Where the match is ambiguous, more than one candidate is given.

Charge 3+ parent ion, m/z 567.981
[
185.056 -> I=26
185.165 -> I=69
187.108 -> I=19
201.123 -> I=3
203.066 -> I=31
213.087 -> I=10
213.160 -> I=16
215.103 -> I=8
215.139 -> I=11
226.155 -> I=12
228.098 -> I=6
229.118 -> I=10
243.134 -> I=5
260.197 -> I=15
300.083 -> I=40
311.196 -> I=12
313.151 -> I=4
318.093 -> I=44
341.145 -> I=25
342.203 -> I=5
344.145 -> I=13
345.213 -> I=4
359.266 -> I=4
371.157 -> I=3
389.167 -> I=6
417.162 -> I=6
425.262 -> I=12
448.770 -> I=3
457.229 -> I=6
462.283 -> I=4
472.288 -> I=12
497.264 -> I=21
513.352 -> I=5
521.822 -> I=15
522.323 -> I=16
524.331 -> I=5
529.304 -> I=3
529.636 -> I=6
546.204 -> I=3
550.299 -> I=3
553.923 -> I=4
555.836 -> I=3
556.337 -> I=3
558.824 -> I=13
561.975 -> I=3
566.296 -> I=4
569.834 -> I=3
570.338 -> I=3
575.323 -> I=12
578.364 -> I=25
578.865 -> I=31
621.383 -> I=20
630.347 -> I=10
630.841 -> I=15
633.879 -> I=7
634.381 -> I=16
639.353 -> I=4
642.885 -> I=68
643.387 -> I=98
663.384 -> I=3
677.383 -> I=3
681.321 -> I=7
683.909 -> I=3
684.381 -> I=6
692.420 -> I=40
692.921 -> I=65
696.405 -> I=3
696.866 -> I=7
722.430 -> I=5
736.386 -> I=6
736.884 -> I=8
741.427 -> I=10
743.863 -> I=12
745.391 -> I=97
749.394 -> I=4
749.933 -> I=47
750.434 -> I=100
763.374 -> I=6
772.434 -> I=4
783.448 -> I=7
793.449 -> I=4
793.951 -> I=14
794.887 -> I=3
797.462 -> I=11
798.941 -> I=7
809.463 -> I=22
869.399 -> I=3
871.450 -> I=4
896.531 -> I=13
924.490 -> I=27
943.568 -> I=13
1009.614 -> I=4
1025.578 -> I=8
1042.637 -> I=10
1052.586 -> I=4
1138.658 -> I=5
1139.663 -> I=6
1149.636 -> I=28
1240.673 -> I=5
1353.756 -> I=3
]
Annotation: 185.17 a2+; 213.16 b2+; 311.20 y5++; 341.15 PDQ internal; 425.26 y3+; 497.26 y13+++; 524.33 y4+; 561.98 prec-H2O+++; 566.30 PDQPK internal; 575.32 y10++; 621.38 y5+; 630.84 y11-NH3++; 681.32 PDQPKN(+0.98) internal; 696.87 y12++; 722.43 y6+; 736.39 y13-H2O++; 736.88 y13-NH3++; 745.39 y13++; 809.46 y7+; 924.49 y8+; 1052.59 y9+; 1149.64 y10+
Match: VIPDQPKN(+0.98)STPVHLR
How sure: firm, 99%
Modifications: deamidation on N8; Formula: C75H124N22O23; Share of listed intensity explained: 28%; Source protein: NADH-ubiquinone oxidoreductase (CTHT_0010950, G0S0R3); Residues: 132-146; Taxon: Chaetomium thermophilum
Likely interfering peptide: DSDVEIVGKRNEVIK (3+), giving 203.07 b2+; 260.20 y2+; 318.09 b3+; 359.27 y3+; 417.16 b4+; 546.20 b5+; 943.57 y8+; 1042.64 y9+

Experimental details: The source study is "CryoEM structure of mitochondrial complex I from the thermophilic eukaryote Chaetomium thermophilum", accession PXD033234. The sample under study is from Thermochaetoides thermophila. Recorded for this sample: material: purified mitochondrial complex I. Proteins were digested with trypsin. These are HCD spectra acquired on Orbitrap Fusion Lumos.